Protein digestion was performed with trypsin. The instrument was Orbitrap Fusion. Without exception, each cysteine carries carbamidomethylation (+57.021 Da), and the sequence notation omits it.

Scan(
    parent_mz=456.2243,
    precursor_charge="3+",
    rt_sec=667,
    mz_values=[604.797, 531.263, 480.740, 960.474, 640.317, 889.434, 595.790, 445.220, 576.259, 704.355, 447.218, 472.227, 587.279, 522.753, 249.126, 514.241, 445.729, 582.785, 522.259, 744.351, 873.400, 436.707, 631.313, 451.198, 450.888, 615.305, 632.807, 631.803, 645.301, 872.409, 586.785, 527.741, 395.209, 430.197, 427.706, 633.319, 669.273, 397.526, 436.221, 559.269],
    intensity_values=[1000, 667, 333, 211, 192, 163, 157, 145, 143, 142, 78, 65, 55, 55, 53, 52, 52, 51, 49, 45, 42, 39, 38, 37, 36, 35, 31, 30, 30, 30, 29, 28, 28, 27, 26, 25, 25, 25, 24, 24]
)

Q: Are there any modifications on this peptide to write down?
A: No, there is none to report.

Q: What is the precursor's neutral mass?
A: In daltons, 1365.651, from (m/z − 1.00728) × 3.

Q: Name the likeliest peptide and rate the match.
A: {"SAFTAGQKEENGK": "very high"}

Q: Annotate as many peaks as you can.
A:
436.707 y8-NH3++
445.220 y8++
447.218 y4
472.227 y9-NH3++
480.740 y9++
522.259 y10-H2O++
522.753 y10-NH3++
531.263 y10++
576.259 y5
595.790 y11-H2O++
604.797 y11++
631.313 y12-H2O++
631.803 y12-NH3++
640.317 y12++
645.301 b7-H2O
704.355 y6
872.409 y8-NH3
889.434 y8
960.474 y9

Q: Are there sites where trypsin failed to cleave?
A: 1, after K8.

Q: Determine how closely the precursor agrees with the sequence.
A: The m/z should be 456.2248 in theory, so the error is -1.0 ppm.

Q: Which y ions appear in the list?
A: y4, y5, y6, y8, y9, y10, y11 and y12.